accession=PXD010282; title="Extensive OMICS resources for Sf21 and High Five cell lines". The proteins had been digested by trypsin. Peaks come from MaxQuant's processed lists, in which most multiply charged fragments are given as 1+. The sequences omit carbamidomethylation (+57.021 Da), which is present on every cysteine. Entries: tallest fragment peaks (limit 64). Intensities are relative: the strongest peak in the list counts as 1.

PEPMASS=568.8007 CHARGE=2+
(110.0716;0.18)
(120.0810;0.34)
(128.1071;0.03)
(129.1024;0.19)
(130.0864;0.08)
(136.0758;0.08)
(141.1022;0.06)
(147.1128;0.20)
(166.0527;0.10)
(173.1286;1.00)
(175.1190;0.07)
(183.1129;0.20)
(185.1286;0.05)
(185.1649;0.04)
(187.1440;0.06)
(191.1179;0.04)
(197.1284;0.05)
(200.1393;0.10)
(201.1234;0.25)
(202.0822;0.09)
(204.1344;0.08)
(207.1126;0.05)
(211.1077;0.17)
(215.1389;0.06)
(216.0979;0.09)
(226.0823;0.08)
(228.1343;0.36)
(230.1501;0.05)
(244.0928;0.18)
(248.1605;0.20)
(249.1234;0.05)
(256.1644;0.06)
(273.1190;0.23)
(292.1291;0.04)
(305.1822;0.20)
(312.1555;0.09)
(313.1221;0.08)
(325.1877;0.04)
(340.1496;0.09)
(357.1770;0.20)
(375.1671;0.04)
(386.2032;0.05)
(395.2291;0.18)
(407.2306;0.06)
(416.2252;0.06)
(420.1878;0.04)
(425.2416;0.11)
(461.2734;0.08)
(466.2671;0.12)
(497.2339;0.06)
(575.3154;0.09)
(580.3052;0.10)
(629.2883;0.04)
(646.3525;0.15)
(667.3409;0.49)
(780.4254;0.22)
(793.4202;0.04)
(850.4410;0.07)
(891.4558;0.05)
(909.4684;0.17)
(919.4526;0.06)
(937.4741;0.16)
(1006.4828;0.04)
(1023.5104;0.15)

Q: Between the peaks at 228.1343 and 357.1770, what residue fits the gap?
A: Between the peaks lies a gap of 129.0427, matching glutamate (E), for which the residue mass is 129.0426.

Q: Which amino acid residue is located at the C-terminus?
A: That is lysine (K).

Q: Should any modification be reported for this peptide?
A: No, none to report.

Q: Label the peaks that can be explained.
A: 147.11 [y1 +K] | 248.16 [y2 +T] | 395.23 [y3 +F] | 466.27 [y4 +A] | 580.31 [y5 +N] | 667.34 [y6 +S] | 780.43 [y7 +I] | 909.47 [y8 +E] | 1023.51 [y9 +N] | 228.13 [b2 +IN] | 357.18 [b3 +E] | 129.10 [y1-H2O] | 130.09 [y1-NH3] | 230.15 [y2-H2O] | 891.46 [y8-H2O] | 1006.48 [y9-NH3] | 211.11 [b2-NH3] | 340.15 [b3-NH3] | 200.14 [a2] | 173.13 [internal-IS-CO] | 183.11 [internal-IS-H2O] | 201.12 [internal-IS] | 202.08 [internal-SN] | 216.10 [internal-NE-CO] | 226.08 [internal-NE-H2O] | 244.09 [internal-NE] | 249.12 [internal-FT] | 273.12 [internal-SNA] | 386.20 [internal-ISNA] | 420.19 [internal-SNAF] | 120.08 [imm. F]

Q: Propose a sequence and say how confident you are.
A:
  INEISNAFTK	0.99

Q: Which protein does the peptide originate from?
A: Inner centromere protein A (LOC118279359, A0A9R0EX70, Spodoptera frugiperda), residues 11 to 20 (other genes whose proteins hold it: 1).

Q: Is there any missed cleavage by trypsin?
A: Zero.

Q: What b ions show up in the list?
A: b2 and b3.

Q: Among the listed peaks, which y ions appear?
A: y1, y2, y3, y4, y5, y6, y7, y8 and y9.